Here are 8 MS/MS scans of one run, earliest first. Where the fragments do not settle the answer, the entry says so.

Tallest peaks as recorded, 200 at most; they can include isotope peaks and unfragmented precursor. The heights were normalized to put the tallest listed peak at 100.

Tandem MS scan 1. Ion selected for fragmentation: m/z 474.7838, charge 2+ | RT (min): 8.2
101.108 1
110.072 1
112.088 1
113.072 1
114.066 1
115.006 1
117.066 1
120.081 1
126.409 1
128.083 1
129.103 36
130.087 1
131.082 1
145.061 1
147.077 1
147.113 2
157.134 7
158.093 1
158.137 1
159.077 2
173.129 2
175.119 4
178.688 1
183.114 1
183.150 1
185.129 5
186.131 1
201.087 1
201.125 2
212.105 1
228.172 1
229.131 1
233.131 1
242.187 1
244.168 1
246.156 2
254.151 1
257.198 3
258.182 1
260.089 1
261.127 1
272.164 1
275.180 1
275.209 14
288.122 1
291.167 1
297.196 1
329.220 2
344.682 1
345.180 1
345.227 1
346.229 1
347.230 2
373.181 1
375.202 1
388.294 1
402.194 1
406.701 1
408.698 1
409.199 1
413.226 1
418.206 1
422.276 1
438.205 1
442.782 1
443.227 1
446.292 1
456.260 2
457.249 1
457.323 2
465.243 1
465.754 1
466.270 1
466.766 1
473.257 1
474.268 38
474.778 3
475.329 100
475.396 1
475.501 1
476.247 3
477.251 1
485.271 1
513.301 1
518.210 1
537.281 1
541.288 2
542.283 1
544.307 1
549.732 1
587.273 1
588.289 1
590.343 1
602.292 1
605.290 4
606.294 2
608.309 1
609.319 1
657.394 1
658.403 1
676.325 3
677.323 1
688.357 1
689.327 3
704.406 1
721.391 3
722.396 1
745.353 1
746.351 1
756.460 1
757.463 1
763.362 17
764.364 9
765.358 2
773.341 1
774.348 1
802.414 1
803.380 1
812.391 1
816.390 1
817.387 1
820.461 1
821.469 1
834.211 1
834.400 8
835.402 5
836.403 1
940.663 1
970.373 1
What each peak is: -
Suggested sequence: none found
Part of the spectrum fits: LASAETEAR (2+), giving y1 (175.12), b2 (185.13), y2 (246.16), y3 (375.20), y4 (476.25), y5 (605.29), y6 (676.33), y7 (763.36), y8 (834.40)

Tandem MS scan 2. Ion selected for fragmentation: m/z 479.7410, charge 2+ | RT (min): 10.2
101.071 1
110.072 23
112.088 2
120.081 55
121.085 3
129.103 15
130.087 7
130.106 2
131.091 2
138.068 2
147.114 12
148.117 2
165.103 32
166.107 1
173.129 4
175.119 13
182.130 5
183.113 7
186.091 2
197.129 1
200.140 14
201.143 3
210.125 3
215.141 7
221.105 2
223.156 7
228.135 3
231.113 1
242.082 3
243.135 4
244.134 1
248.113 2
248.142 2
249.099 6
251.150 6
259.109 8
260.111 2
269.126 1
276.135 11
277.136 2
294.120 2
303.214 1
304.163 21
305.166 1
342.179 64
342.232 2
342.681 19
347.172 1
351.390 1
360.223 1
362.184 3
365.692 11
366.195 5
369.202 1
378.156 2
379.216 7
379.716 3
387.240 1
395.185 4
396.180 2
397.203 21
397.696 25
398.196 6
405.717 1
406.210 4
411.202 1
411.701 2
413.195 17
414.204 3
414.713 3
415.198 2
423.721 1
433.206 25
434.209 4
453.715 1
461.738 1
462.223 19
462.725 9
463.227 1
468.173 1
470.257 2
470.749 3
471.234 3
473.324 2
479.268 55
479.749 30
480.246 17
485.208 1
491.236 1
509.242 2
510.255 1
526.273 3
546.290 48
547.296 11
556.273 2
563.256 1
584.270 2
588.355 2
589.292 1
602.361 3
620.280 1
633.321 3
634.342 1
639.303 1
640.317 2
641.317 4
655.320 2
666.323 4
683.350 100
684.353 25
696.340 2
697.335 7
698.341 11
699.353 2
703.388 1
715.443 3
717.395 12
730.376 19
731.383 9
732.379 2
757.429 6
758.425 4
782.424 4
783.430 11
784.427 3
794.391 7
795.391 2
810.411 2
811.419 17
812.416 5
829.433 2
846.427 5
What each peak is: y1 (175.12), y2 (304.16), y3 (433.21), y4 (546.29), y5 (683.35), y5++ (342.18), y6++ (406.21), b2 (276.14), b3 (413.20), b5 (655.32), y3-H2O (415.20), y5-NH3 (666.32), y6-H2O++ (397.20), y6-NH3++ (397.70), b2-NH3 (259.11), b3-H2O (395.19), a2 (248.14), parent-NH3++ (471.23), int(IE-CO) (215.14), int(HI-CO) (223.16), int(IE) (243.14), int(HI) (251.15), imm Q (101.07), imm H (110.07), imm R-NH3 (112.09), imm F (120.08), imm F 13C (121.09), b2-NH3 13C (260.11), b2 13C (277.14), y2 13C (305.17), y5++ 13C (342.68), y6-NH3++ 13C (398.20), y3 13C (434.21), y4 13C (547.30), y5 13C (684.35)
Suggested sequence: FQHIEER, 99%
Calculated mass: 957.4668 Da | Cleavages seen: 6 of 6 | From protein: Tetrapyrrole methylase family protein / MazG family protein (SAMN02745219_01012, A0A1M6DV47)

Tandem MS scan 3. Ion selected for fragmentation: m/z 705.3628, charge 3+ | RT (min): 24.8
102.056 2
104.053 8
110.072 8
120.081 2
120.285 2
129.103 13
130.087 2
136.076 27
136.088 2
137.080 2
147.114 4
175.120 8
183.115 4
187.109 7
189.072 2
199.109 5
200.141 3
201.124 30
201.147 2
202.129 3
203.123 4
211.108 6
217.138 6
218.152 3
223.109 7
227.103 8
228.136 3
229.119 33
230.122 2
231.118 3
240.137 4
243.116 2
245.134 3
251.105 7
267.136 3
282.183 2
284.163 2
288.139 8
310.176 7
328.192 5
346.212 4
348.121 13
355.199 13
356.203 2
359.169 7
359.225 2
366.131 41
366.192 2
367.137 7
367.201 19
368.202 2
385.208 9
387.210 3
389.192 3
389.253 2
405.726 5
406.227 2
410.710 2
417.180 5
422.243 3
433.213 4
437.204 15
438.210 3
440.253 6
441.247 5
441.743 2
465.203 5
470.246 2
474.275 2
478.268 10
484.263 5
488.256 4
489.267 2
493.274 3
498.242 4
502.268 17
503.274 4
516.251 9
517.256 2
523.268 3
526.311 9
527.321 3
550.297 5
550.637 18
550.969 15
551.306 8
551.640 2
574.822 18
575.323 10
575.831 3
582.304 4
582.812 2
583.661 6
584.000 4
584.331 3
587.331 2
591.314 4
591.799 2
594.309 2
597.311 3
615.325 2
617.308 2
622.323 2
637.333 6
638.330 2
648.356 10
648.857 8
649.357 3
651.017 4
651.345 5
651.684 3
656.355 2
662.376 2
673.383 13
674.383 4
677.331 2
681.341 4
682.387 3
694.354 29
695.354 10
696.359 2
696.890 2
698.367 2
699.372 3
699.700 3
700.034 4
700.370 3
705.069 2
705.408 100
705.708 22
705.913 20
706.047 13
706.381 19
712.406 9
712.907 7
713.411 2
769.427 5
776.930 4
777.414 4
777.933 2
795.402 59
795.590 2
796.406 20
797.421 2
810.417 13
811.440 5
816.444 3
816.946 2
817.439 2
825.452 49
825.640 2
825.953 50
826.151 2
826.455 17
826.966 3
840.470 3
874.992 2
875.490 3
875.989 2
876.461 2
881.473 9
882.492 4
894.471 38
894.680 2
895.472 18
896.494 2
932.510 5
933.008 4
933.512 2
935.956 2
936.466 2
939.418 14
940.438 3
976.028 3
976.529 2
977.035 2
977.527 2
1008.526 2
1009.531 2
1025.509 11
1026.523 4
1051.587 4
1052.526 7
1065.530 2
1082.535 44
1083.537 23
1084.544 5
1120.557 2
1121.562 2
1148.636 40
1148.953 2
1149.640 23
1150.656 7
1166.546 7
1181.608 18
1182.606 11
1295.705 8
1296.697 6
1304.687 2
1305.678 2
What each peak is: y1 (175.12), y3 (389.25), y4 (526.31), y5 (673.38), y6++ (405.73), y7 (881.47), y7++ (441.25), y9 (1051.59), y10 (1148.64), y10++ (574.82), y11 (1295.71), y11++ (648.36), y12++ (712.41), y13++ (776.93), y14++ (825.45), y15++ (874.99), y15+++ (583.66), y16++ (932.51), y17++ (976.03), y17+++ (651.02), b2 (251.11), b3 (366.13), b4 (465.20), b10 (1120.56), b11++ (617.31), b12 (1304.69), y5-NH3 (656.36), y5-H2O++ (328.19), y8-NH3++ (489.27), y14-H2O++ (816.44), b3-H2O (348.12), a2 (223.11), a4 (437.20), parent-H2O+++ (699.37), int(PEK) (355.20), int(PEKF) (502.27), imm E (102.06), imm H (110.07), imm F (120.08), imm Y (136.08), imm Y 13C (137.08), int(PEK) 13C (356.20), b3 13C (367.14), y6++ 13C (406.23), a4 13C (438.21), int(PEKF) 13C (503.27), y10++ 13C (575.32), y15+++ 13C (584.00), y15+++ 13C2 (584.33), y11++ 13C (648.86), y11++ 13C2 (649.36), y5 13C (674.38), y12++ 13C (712.91), y12++ 13C2 (713.41), y14-H2O++ 13C (816.95), y14++ 13C (825.95), y14++ 13C2 (826.46), y15++ 13C (875.49), y15++ 13C2 (875.99), y16++ 13C (933.01), y16++ 13C2 (933.51), y17++ 13C (976.53), y17++ 13C2 (977.04), y17++ 13C3 (977.53), b10 13C (1121.56), y10 13C (1149.64)
Suggested sequence: YSDVPEKFPGIAHFHTIR, 90%
Calculated mass: 2113.0745 Da | Cleavages seen: 16 of 17 | From protein: Dissimilatory sulfite reductase alpha subunit (SAMN02745219_00872, A0A1M6D9M2)
Likely co-fragmented peptide: EVVGMVTGSGFQAK (2+), giving y1 (147.11), y2 (218.15), b2 (229.12), y3 (346.21), b4 (385.21), b5 (516.25), b6 (615.33), y6 (637.33), y7 (694.35), y8 (795.40), y9 (894.47), y10 (1025.51), y11 (1082.54), y12 (1181.61)

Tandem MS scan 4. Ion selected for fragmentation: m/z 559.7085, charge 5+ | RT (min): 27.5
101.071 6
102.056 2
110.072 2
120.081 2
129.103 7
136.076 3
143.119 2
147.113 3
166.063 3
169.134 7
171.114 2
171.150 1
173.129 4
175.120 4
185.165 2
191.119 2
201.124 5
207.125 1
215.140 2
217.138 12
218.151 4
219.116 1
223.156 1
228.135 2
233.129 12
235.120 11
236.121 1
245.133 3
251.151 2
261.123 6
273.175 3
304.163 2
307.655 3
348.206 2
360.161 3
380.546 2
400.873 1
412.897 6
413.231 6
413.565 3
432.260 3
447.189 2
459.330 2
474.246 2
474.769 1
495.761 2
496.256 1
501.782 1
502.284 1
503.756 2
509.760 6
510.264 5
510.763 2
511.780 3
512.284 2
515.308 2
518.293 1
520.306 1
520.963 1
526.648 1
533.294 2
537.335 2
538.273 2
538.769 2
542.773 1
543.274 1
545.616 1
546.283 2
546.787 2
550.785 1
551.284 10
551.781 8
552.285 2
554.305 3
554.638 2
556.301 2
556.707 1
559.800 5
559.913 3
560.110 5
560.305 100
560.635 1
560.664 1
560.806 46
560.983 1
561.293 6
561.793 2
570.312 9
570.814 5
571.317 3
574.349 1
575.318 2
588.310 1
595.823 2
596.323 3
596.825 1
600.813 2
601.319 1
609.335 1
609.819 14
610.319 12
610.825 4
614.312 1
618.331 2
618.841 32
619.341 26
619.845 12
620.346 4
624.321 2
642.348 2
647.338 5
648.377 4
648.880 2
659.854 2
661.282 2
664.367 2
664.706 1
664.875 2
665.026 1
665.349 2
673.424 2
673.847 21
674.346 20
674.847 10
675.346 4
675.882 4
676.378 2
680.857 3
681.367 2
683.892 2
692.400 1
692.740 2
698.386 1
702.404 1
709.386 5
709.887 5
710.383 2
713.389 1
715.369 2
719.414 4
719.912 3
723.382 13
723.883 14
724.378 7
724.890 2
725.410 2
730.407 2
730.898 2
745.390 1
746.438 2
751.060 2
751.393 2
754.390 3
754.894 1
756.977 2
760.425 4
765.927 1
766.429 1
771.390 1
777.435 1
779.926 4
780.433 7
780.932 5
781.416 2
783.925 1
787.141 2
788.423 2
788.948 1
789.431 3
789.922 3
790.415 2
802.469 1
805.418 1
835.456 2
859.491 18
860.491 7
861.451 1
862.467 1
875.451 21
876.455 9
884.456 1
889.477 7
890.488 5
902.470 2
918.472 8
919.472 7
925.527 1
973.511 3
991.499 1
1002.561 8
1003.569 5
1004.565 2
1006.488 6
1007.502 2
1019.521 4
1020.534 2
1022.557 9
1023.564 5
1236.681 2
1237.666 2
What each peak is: y1 (175.12), y2 (304.16), y3 (432.26), y4++ (273.18), y6 (788.42), y7 (889.48), y8 (1002.56), y8++ (501.78), y9++ (570.31), y9+++ (380.55), y10 (1236.68), y10++ (618.84), y10+++ (412.90), y13++ (788.95), b5++ (307.66), b8++ (474.25), b9++ (509.76), b11++ (609.82), b12++ (673.85), b13++ (723.38), b14++ (779.93), y13-NH3++ (780.43), b10-H2O++ (551.28), b11-H2O++ (600.81), b22-NH3++ (1237.67), a1 (102.06), parent-NH3^5 (556.30), int(IPH) (348.21), imm Q (101.07), imm H (110.07), imm Y (136.08), y10+++ 13C (413.23), y10+++ 13C2 (413.57), y8++ 13C (502.28), b9++ 13C (510.26), b9++ 13C2 (510.76), b10-H2O++ 13C (551.78), b10-H2O++ 13C2 (552.29), y9++ 13C (570.81), y9++ 13C2 (571.32), b11-H2O++ 13C (601.32), b11++ 13C (610.32), b11++ 13C2 (610.83), y10++ 13C (619.34), y10++ 13C2 (619.85), y10++ 13C3 (620.35), b12++ 13C (674.35), b12++ 13C2 (674.85), b12++ 13C3 (675.35), b13++ 13C (723.88), b13++ 13C2 (724.38), y13-NH3++ 13C (780.93), y7 13C (890.49), y8 13C (1003.57), y8 13C2 (1004.57)
Suggested sequence: ERRGDYLGATVQVIPHITNEIKER, 99%
Calculated mass: 2793.4886 Da | Cleavages seen: 15 of 23

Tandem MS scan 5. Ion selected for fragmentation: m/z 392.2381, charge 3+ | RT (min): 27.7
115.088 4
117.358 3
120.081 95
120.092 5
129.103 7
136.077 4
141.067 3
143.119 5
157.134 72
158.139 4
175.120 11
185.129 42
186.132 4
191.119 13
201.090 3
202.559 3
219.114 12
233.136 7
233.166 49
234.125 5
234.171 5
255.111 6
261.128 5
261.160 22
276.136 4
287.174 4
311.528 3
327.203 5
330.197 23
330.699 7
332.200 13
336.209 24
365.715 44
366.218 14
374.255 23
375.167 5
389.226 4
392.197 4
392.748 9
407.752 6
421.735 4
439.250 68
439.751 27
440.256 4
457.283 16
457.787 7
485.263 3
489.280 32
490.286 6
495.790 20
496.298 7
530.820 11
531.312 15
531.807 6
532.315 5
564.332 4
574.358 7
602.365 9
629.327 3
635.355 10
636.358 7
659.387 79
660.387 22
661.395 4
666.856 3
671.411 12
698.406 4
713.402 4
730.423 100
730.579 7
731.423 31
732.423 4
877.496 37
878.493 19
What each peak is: y1 (175.12), y3 (374.26), y4 (489.28), y5 (602.37), y6 (659.39), y6++ (330.20), y7 (730.42), y7++ (365.72), y8 (877.50), y8++ (439.25), y9++ (495.79), y10++ (531.31), b2 (185.13), y7-NH3 (713.40), a2 (157.13), int(FA-CO) (191.12), int(FA) (219.11), int(LF-CO) (233.17), int(LF) (261.16), int(FAG) (276.14), int(ALF) (332.20), imm F (120.08), a2 13C (158.14), b2 13C (186.13), int(LF-CO) 13C (234.17), y6++ 13C (330.70), y7++ 13C (366.22), y8++ 13C (439.75), y8++ 13C2 (440.26), y4 13C (490.29), y6 13C (660.39), y6 13C2 (661.40), y7 13C (731.42), y7 13C2 (732.42), y8 13C (878.49)
Suggested sequence: LALFAGIDKAR, 99%
Calculated mass: 1173.6870 Da | Cleavages seen: 9 of 10 | From protein: 3-hydroxyacyl-[acyl-carrier-protein] dehydratase FabZ (fabZ, A0A1M6I1C4)

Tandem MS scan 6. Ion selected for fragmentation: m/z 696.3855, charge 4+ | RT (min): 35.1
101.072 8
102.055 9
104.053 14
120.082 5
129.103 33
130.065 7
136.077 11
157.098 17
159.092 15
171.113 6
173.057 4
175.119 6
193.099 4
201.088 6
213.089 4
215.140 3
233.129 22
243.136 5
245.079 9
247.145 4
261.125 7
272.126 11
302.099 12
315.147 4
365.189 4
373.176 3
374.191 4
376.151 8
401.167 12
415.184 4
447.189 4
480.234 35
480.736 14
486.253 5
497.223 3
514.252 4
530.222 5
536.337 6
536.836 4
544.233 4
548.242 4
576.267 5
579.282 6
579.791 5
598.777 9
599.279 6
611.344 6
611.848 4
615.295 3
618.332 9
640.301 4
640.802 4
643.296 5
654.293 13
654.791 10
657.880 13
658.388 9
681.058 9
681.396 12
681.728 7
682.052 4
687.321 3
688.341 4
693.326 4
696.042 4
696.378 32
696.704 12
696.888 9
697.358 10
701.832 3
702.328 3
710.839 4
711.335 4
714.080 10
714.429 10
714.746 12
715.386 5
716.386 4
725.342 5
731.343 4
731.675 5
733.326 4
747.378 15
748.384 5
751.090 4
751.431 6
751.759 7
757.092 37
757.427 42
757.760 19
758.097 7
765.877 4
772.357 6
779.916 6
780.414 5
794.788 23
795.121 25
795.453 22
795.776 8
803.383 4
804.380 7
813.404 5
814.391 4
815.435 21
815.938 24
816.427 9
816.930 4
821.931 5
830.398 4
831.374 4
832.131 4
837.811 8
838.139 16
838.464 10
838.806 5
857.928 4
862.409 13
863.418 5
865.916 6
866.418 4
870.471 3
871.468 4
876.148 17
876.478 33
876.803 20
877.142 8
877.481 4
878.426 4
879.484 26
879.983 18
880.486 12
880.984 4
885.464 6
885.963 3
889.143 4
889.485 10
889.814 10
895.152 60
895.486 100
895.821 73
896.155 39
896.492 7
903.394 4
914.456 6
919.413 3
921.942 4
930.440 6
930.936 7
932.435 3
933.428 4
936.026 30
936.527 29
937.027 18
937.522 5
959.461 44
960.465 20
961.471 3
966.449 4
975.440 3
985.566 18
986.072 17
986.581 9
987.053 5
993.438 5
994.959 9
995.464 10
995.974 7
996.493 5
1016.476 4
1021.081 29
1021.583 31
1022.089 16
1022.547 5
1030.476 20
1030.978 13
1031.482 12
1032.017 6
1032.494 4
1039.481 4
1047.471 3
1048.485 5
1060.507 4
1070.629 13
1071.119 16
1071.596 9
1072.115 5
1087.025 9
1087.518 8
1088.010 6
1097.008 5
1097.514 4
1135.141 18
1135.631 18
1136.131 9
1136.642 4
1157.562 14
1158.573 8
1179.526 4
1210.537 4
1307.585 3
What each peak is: y1 (175.12), y9++ (536.34), y11++ (657.88), y12++ (715.39), y13++ (779.92), y14++ (815.44), y15++ (879.48), y16++ (936.03), y17++ (985.57), y18++ (1021.08), y18+++ (681.06), y19+++ (714.08), y20++ (1135.14), y20+++ (757.09), y21+++ (794.79), y22+++ (837.81), y23+++ (876.15), y24+++ (895.15), b2 (157.10), b3 (272.13), b4 (401.17), b5 (514.25), b6 (643.30), b8 (813.40), y15-H2O++ (870.47), a2 (129.10), a4 (373.18), parent++++ (696.38), int(VA) (171.11), int(GD) (173.06), int(AE) (201.09), int(EI-CO) (215.14), int(EI) (243.14), int(DE) (245.08), int(GDE) (302.10), int(GDEI) (415.18), imm E (102.06), y9++ 13C (536.84), y11++ 13C (658.39), y18+++ 13C (681.40), y18+++ 13C2 (681.73), y20+++ 13C (757.43), y20+++ 13C2 (757.76), y20+++ 13C3 (758.10), y13++ 13C (780.41), y21+++ 13C (795.12), y21+++ 13C2 (795.45), y14++ 13C (815.94), y22+++ 13C (838.14), y23+++ 13C (876.48), y15++ 13C (879.98), y15++ 13C2 (880.49), y15++ 13C3 (880.98), y24+++ 13C (895.49), y24+++ 13C2 (895.82), y24+++ 13C3 (896.16), y16++ 13C (936.53), y16++ 13C2 (937.03), y16++ 13C3 (937.52), y17++ 13C (986.07), y17++ 13C2 (986.58), y18++ 13C (1021.58), y18++ 13C2 (1022.09)
Suggested sequence: VGDEIEVAVIKAEDNEGRLILSKER, 99%
Calculated mass: 2781.4872 Da | Cleavages seen: 16 of 24 | From protein: 4-hydroxy-3-methylbut-2-enyl diphosphate reductase (ispH, A0A1M6HHQ0)

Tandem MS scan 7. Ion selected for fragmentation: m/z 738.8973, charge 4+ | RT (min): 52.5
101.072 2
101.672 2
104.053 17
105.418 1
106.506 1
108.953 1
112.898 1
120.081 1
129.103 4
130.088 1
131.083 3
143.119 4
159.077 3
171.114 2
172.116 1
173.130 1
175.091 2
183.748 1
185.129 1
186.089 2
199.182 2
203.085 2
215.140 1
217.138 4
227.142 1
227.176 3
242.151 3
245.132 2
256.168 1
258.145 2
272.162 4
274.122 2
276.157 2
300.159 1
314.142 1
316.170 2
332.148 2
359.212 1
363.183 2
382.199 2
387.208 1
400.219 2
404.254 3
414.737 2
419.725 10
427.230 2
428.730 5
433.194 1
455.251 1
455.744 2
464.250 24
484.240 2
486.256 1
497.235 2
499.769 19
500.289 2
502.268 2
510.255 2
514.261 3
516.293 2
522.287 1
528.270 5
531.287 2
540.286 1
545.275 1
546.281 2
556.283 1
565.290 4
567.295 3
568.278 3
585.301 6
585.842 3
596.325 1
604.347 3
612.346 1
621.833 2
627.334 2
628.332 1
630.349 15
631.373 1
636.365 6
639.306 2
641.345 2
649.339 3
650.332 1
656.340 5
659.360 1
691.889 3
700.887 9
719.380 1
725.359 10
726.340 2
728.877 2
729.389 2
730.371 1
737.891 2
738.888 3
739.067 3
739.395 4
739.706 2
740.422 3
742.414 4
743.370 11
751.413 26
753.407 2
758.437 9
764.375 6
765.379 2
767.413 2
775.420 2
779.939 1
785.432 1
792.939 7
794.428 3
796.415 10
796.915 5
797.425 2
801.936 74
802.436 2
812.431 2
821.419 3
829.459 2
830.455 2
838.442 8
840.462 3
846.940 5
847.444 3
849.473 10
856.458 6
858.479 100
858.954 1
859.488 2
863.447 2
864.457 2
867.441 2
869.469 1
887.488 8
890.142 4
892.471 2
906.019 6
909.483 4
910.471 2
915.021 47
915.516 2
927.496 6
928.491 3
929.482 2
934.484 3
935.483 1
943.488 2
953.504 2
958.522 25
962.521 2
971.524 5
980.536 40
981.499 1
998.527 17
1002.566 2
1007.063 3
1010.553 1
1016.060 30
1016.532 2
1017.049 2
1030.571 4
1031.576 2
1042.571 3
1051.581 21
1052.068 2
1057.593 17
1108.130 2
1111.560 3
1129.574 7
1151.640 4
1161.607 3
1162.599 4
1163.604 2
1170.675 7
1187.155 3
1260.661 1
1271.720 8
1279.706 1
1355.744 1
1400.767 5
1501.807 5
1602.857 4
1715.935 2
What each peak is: y4 (502.27), y5 (649.34), y6 (764.38), y7 (863.45), y8 (934.48), y10 (1162.60), y14++ (796.42), y14+++ (531.29), y15++ (846.94), b2 (171.11), b8 (858.48), b10 (1030.57), b11 (1161.61), b12 (1260.66), b18++ (953.50), y15-NH3++ (838.44), b8-H2O (840.46), b12-H2O++ (621.83), b15-H2O++ (794.43), b17-NH3++ (887.49), a2 (143.12), a3 (258.15), parent++++ (738.89), int(PFGKD) (545.28), imm Q (101.07), imm M (104.05), imm F (120.08), y6 13C (765.38), y14++ 13C (796.92), y15++ 13C (847.44), b8 13C (859.49), y7 13C (864.46), y8 13C (935.48), b10 13C (1031.58), y10 13C (1163.60)
Suggested sequence: AVDFGRVLTAMVTPFGKDLAVDFQQAR, 90%
Calculated mass: 2951.5327 Da | Cleavages seen: 13 of 26 | From protein: 4-hydroxy-tetrahydrodipicolinate synthase (dapA, A0A1M6B6J5)

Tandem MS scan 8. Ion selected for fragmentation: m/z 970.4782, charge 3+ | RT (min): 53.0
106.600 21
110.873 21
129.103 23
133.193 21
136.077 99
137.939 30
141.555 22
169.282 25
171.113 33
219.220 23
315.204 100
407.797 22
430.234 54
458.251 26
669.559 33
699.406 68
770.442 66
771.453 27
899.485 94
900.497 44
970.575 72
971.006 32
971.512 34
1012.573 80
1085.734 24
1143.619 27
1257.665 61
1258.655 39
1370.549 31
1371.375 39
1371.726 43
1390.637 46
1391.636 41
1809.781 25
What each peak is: y3 (315.20), y4 (430.23), y7 (699.41), y8 (770.44), y9 (899.49), y10 (1012.57), y11 (1143.62), y12 (1257.67), b14 (1390.64), y1-H2O (129.10), int(GI) (171.11), imm Y (136.08), b14 13C (1391.64)
Suggested sequence: ALPDGM[+15.9949]GFNALTGEYVNMIEAGIVDPAK, 90%
Calculated mass: 2908.3987 Da | Cleavages seen: 9 of 27 | From protein: Chaperonin GroEL (groEL, A0A1M6E6S5)

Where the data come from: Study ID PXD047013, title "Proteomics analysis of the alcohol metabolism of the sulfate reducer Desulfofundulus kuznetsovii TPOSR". Sample organism: Desulfofundulus sp. TPOSR. Sample conditions: strain: TPOSR (DSM 110707); genome: GCF_011393055.1; material: cells; treatment: lactate (20 mM) as electron donor; time: mid-exponential phase. The enzyme used for digestion was trypsin. Recorded with HCD fragmentation (instrument: Orbitrap Exploris 480).